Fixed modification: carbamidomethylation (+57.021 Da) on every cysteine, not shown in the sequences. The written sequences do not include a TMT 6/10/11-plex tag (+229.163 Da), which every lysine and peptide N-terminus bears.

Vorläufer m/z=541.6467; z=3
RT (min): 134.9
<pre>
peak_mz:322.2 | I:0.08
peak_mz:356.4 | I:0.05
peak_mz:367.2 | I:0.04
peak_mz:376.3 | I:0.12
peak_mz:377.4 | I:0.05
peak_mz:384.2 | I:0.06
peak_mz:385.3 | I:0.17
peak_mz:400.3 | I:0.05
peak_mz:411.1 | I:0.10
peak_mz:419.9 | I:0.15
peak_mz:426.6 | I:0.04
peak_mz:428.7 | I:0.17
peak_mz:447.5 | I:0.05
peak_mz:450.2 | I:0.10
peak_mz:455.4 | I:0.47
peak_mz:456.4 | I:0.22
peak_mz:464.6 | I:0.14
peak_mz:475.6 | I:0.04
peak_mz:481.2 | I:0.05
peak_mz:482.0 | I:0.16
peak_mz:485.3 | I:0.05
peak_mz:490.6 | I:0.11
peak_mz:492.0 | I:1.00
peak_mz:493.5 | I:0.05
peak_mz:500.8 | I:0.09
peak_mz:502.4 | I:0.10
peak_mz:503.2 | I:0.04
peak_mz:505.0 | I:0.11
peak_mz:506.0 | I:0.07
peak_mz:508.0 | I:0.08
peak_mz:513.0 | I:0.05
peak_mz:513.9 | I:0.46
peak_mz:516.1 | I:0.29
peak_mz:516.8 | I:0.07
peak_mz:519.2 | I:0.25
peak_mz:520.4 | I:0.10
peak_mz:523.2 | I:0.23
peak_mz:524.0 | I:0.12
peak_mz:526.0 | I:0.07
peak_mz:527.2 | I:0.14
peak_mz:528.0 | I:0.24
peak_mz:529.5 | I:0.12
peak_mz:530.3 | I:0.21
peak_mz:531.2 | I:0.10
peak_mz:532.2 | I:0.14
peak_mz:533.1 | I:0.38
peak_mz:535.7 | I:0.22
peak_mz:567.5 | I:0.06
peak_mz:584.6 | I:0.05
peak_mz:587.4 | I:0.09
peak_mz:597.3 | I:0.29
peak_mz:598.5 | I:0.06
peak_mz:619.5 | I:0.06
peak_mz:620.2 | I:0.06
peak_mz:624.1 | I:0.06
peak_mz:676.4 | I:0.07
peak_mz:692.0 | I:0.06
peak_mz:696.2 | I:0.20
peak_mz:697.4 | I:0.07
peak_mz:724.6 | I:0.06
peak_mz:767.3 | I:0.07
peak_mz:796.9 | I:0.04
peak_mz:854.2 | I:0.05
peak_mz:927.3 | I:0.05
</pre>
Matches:
- LLQQGSAVFQFR, probability 99%
Mods: only the fixed ones | Elemental formula: C72[13C]4H120N19[15N]O19 | Theoretical neutral mass: 1621.9143 Da | Precursor mass error: +2.4 ppm | Backbone bonds with an ion: 5 of 11 | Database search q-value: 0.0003 | Source protein: Dolichol kinase (DOLK, Q9UPQ8)
Labelled peaks:
ion	m/z
y(2)	322.2
b(6)^2	428.7
y(3)	450.2
b(7)-H2O^2	455.4
b(7)^2	464.6
b(8)-H2O^2	505.0
b(8)^2	513.9
parent-H2O^3	535.7
b(9)^2	587.4
y(4)	597.3
y(4) isotope	598.5
y(5)	696.2
y(6)	767.3

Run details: Biological source: Homo sapiens. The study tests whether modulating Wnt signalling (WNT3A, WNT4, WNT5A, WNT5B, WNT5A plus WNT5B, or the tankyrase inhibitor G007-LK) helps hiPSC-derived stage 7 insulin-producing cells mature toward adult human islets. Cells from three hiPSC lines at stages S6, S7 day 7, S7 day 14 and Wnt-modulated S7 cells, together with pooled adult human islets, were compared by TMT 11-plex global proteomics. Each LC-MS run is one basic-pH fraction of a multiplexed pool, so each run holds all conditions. Protease for the digest: trypsin. Fragmentation: CID; instrument: Orbitrap Fusion. Fragment masses are of low resolution, good to about 0.5 m/z.